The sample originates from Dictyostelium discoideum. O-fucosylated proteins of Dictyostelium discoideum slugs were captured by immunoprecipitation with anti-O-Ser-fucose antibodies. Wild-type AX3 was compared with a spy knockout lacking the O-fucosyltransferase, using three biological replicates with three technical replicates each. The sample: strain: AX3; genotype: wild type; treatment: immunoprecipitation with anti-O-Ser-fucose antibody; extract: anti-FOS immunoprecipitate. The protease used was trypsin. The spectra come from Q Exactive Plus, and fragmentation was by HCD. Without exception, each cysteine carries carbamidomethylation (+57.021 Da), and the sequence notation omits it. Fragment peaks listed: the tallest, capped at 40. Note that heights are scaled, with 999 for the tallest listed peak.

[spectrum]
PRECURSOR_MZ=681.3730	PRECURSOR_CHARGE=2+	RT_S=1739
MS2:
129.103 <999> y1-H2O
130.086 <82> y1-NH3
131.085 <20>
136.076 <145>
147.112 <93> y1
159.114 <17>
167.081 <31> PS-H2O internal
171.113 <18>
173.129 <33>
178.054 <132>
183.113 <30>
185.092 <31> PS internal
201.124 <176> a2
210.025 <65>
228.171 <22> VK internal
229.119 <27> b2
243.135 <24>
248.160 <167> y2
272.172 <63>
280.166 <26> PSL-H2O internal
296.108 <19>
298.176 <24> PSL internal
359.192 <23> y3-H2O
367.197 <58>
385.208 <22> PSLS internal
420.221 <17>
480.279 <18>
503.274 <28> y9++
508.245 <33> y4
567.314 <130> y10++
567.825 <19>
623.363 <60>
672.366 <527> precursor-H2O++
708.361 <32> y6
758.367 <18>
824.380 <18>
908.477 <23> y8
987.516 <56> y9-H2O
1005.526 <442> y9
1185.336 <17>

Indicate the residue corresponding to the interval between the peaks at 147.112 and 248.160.
The two peaks differ by 101.048; this matches threonine (T), residue mass 101.048.

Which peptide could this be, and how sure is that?
EVKPSLSLMETK 0.99

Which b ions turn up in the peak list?
b2.

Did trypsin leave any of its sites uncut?
Missed cleavages: none.

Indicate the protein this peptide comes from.
Uncharacterized protein (DDB_G0274407, Q86KA1), residues 135 to 146.

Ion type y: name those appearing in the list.
y1, y2, y4, y6, y8, y9 and y10.